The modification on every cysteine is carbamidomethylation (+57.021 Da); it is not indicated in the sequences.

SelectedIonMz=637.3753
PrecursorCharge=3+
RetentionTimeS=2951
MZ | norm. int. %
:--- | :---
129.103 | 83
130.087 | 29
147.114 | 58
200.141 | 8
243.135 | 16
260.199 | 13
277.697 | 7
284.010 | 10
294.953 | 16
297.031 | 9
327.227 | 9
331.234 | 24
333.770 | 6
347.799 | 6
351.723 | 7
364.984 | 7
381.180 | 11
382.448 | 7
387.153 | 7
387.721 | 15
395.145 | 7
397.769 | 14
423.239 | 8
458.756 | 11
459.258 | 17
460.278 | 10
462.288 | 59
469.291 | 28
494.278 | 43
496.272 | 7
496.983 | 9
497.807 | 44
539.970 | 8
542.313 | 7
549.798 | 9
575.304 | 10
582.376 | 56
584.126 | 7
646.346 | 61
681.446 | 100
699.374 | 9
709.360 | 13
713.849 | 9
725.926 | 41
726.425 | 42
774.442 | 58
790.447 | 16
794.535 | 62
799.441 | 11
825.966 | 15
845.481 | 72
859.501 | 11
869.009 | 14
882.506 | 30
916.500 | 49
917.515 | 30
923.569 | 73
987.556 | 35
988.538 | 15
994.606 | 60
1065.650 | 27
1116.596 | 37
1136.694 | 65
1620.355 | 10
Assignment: ARLQLVLEAAAKADEALK
Estimated confidence: high, 99%
Competing matches: none
Modifications: none | Calculated mass: 1909.0997 Da | Error: +2.3 ppm | Protein match: Serine/Arginine-related protein 53 (RSRC1, Q96IZ7) | Position in protein: 185-202 | Taxon: Homo sapiens
Ions assigned: 681.446: b6+, 129.103: y1-H2O+, 923.569: b8+, 845.481: y8+, 1136.694: b11+, 794.535: b7+, 646.346: y6+, 994.606: b9+, 462.288: b8++, 774.442: y7+, 147.114: y1+, 582.376: b5+, 916.500: y9+, 497.807: b9++, 494.278: y10++, 726.425: b14++ M+1, 725.926: b14++, 1116.596: y11+, 987.556: y10+, 882.506: b17++, 130.087: y1-NH3+, 469.291: b4+, 1065.650: b10+, 331.234: y3+, 790.447: b15++, 243.135: int LE, 387.721: y7++, 825.966: b16++, 397.769: b7++, 260.199: y2+, 458.756: y9++, 460.278: y4+, 575.304: y5+, 549.798: y11-H2O++, 200.141: int AK, 423.239: y8++, 387.153: int ADEA

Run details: Sample species: Homo sapiens. The protein sample was treated with trypsin for digestion. Fragmentation method: HCD.